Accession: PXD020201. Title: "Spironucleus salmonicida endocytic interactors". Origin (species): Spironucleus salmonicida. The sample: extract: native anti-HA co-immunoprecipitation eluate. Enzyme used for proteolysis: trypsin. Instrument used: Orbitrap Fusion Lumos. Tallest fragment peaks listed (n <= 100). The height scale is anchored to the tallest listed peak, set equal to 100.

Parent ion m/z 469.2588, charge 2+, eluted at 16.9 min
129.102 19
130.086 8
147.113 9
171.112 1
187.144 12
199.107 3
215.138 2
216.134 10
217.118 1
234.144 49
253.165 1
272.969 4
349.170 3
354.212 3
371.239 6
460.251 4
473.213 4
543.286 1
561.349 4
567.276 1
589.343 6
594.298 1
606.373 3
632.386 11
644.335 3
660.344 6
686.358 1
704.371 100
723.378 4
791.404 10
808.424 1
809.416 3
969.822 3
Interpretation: TIRFADSK (high)
Precursor error: +0.2 ppm | Bond coverage: 5 of 7 | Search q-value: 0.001 | Observed mass: 936.503 Da | Order not shown by the fragments: T1-I2, F4-A5
Peak labels:
129.10  y1-H2O
130.09  y1-NH3
147.11  y1
187.14  a2
215.14  b2
216.13  y2-H2O
217.12  y2-NH3
234.14  y2
349.17  y3
354.21  b3-NH3
371.24  b3
460.25  prec-H2O²⁺
561.35  a5
567.28  y5
589.34  b5
686.36  b6-H2O
704.37  b6
723.38  y6
791.40  b7